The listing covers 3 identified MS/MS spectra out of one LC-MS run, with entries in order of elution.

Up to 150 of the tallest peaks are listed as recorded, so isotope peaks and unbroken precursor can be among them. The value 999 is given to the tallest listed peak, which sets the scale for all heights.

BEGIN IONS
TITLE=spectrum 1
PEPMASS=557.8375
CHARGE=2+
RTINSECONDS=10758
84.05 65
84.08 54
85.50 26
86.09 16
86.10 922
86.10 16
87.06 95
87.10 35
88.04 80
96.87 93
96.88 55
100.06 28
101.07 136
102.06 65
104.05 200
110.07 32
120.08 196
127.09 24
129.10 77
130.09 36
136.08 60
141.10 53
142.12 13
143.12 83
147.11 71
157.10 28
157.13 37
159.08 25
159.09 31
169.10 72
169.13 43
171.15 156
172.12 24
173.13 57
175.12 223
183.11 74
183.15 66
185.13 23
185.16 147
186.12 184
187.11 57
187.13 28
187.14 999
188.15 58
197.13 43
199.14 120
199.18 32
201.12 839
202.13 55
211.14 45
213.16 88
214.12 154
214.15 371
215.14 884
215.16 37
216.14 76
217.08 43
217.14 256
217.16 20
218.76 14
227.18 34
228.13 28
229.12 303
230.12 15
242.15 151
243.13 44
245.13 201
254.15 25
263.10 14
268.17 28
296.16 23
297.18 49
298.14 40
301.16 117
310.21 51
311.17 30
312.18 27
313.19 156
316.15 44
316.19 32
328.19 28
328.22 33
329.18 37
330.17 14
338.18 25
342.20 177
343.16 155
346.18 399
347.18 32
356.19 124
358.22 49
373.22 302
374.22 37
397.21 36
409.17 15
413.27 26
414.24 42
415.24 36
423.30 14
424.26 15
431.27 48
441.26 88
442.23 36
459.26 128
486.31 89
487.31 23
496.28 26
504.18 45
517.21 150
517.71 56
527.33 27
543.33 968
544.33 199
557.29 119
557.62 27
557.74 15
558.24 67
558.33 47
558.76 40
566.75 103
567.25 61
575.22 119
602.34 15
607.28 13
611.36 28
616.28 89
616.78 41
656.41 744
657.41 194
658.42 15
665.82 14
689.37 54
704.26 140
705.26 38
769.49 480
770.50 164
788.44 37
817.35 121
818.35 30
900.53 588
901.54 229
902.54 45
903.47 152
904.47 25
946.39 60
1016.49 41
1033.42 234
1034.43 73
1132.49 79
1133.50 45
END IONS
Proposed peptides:
1) TLMLLGIPTR, confident
Residues the ladder does not order: T1-L2, P8-T9
Identified fragments: imm. L/I 86.10, imm. L/I isotope 87.10, imm. M 104.05, y1 175.12, int(IP-CO) 183.15, a2 187.14, a2 isotope 188.15, b2-H2O 197.13, int(LL-CO) 199.18, int(IP) 211.14, b2 215.14, b2 isotope 216.14, int(LM-CO) 217.14, int(LL) 227.18, int(LM) 245.13, int(GIP) 268.17, b3 346.18, b3 isotope 347.18, y3-NH3 356.19, int(LML) 358.22, y3 373.22, y3 isotope 374.22, int(MLLG) 415.24, a4 431.27, b4-H2O 441.26, b4 459.26, y4 486.31, y4 isotope 487.31, y5 543.33, y5 isotope 544.33, b6-H2O 611.36, y6 656.41, y6 isotope 657.41, y6 2nd isotope 658.42, y7 769.49, y7 isotope 770.50, y8 900.53, y8 isotope 901.54, y8 2nd isotope 902.54

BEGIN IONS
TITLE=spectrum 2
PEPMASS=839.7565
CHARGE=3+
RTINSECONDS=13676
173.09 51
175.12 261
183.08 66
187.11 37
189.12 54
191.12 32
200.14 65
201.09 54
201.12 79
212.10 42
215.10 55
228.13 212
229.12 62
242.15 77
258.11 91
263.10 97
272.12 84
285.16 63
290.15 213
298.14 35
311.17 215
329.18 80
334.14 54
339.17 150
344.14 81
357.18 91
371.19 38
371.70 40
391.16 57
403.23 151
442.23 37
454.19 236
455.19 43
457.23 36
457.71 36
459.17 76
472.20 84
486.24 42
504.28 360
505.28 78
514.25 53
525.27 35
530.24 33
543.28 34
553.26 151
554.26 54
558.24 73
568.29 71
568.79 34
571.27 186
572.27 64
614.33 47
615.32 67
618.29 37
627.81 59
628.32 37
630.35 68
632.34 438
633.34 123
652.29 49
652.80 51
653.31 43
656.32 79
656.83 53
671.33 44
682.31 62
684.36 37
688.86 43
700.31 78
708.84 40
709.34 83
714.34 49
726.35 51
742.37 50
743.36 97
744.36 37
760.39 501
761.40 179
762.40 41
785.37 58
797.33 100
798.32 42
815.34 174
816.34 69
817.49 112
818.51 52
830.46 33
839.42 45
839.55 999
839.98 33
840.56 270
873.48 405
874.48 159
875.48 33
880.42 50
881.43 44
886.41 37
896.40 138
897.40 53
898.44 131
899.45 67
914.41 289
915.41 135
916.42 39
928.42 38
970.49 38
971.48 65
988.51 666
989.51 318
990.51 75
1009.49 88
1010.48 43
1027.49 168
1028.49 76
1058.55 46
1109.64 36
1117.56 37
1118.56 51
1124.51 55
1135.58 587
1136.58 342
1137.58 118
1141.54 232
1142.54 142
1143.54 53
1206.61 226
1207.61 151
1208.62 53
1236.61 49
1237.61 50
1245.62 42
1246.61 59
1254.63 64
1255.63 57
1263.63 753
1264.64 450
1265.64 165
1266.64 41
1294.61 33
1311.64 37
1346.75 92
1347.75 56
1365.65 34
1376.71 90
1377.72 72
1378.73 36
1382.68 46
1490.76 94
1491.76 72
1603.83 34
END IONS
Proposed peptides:
1) EAGVDVEDVLNLGAFDLQQTLDR, confident
Residues the ladder does not order: E1-A2
Identified fragments: a2 173.09, y1 175.12, b2-H2O 183.08, int(VD-CO) 187.11, int(LN-CO) 200.14, b2 201.09, int(VE-CO) 201.12, int(VD) 215.10, int(LN) 228.13, int(VE) 229.12, int(LQ) 242.15, b3 258.11, int(FD) 263.10, int(GVD) 272.12, int(NLG) 285.16, y2 290.15, a4 329.18, int(AFD) 334.14, b4-H2O 339.17, int(DVE) 344.14, b4 357.18, int(GVDV) 371.19, y6-H2O^2 371.70, int(GAFD) 391.16, y3 403.23, b5-H2O 454.19, b5-H2O isotope 455.19, int(EDVL) 457.23, int(DVED) 459.17, b5 472.20, y4 504.28, y4 isotope 505.28, b6-H2O 553.26, y9^2 568.29, y9^2 isotope 568.79, b6 571.27, b6 isotope 572.27, y5-H2O 614.33, y5 632.34, y5 isotope 633.34, b7-H2O 682.31, y12^2 688.86, b7 700.31, y6-NH3 743.36, y6 760.39, y6 isotope 761.40, y6 2nd isotope 762.40, b8-H2O 797.33, b8 815.34, y7 873.48, y7 isotope 874.48, y7 2nd isotope 875.48, a9 886.41, b9-H2O 896.40, b9-H2O isotope 897.40, b9 914.41, b9 isotope 915.41, b9 2nd isotope 916.42, y8-H2O 970.49, y8-NH3 971.48, y8 988.51, y8 isotope 989.51, y8 2nd isotope 990.51, b10-H2O 1009.49, b10 1027.49, b10 isotope 1028.49, y9-H2O 1117.56, y9-H2O isotope 1118.56, b11-NH3 1124.51, y9 1135.58, y9 isotope 1136.58, y9 2nd isotope 1137.58, b11 1141.54, b11 isotope 1142.54, b11 2nd isotope 1143.54, y10 1206.61, y10 isotope 1207.61, y10 2nd isotope 1208.62, b12-H2O 1236.61, b12-H2O isotope 1237.61, y11-H2O 1245.62, y11-NH3 1246.61, b12 1254.63, b12 isotope 1255.63, y11 1263.63, y11 isotope 1264.64, y11 2nd isotope 1265.64, y11 3rd isotope 1266.64, b13-NH3 1294.61, b13 1311.64, b14-NH3 1365.65, y12 1376.71, y12 isotope 1377.72, y12 2nd isotope 1378.73, b14 1382.68, y13 1490.76, y13 isotope 1491.76, y14 1603.83

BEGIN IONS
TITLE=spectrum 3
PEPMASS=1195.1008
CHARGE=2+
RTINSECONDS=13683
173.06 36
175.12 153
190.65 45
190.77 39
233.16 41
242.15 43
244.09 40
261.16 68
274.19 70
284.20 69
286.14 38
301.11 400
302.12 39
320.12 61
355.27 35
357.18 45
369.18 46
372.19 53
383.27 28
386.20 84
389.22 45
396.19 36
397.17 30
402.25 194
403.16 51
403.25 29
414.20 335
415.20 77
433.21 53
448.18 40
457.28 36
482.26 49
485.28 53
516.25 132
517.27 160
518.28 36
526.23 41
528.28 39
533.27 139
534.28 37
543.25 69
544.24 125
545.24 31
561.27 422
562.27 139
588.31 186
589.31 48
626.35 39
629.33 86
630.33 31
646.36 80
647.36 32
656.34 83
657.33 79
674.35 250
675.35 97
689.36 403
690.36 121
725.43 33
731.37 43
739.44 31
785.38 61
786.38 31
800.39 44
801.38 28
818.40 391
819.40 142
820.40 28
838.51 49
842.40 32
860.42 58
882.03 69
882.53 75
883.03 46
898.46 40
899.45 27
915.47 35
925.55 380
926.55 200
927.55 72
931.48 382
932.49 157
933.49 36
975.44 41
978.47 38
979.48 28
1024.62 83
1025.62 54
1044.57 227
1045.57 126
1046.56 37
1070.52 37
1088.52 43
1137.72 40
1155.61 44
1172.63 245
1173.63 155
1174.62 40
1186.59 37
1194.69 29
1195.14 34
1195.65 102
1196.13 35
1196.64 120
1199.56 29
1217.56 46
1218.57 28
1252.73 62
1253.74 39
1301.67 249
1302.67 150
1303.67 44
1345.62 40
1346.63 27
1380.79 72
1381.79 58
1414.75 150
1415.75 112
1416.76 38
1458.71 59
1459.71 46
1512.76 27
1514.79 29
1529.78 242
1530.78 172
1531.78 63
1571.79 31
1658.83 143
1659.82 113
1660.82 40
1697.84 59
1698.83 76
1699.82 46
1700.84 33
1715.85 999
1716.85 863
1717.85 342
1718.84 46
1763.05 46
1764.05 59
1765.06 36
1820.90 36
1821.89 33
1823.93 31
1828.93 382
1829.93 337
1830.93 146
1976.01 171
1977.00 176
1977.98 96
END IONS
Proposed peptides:
1) GDQLFIGEDLEQLLETADQVR, confident
Residues the ladder does not order: G1-D2
Identified fragments: b2 173.06, y1 175.12, int(LF-CO) 233.16, int(QL) 242.15, int(DQ) 244.09, int(LF) 261.16, y2 274.19, b3 301.11, b3 isotope 302.12, int(DQL) 357.18, a4 386.20, int(QLF) 389.22, b4-H2O 396.19, b4-NH3 397.17, y3 402.25, y3 isotope 403.25, b4 414.20, b4 isotope 415.20, y4 517.27, y4 isotope 518.28, a5 533.27, a5 isotope 534.28, b5-H2O 543.25, b5-NH3 544.24, b5-NH3 isotope 545.24, b5 561.27, b5 isotope 562.27, y5 588.31, y5 isotope 589.31, a6 646.36, a6 isotope 647.36, b6-H2O 656.34, b6-NH3 657.33, b6 674.35, b6 isotope 675.35, y6 689.36, y6 isotope 690.36, b7 731.37, y7-H2O 800.39, y7-H2O isotope 801.38, y7 818.40, y7 isotope 819.40, b8-H2O 842.40, b8 860.42, y8 931.48, y8 isotope 932.49, y8 2nd isotope 933.49, b9 975.44, y9 1044.57, y9 isotope 1045.57, y9 2nd isotope 1046.56, b10-H2O 1070.52, b10 1088.52, y10-NH3 1155.61, y10 1172.63, y10 isotope 1173.63, y10 2nd isotope 1174.62, parent-NH3^2 1186.59, b11-H2O 1199.56, b11 1217.56, b11 isotope 1218.57, y11 1301.67, y11 isotope 1302.67, y11 2nd isotope 1303.67, b12 1345.62, b12 isotope 1346.63, y12 1414.75, y12 isotope 1415.75, y12 2nd isotope 1416.76, b13 1458.71, b13 isotope 1459.71, y13-NH3 1512.76, y13 1529.78, y13 isotope 1530.78, y13 2nd isotope 1531.78, b14 1571.79, y14 1658.83, y14 isotope 1659.82, y14 2nd isotope 1660.82, y15-H2O 1697.84, y15-NH3 1698.83, y15-NH3 isotope 1699.82, y15 1715.85, y15 isotope 1716.85, y15 2nd isotope 1717.85, y15 3rd isotope 1718.84, y16 1828.93, y16 isotope 1829.93, y16 2nd isotope 1830.93, y17 1976.01

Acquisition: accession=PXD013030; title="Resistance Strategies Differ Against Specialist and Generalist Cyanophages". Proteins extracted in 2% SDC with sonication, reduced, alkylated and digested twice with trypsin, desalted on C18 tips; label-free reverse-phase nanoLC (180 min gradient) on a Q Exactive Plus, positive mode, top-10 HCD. Proteolysis: trypsin. The method of fragmentation was HCD.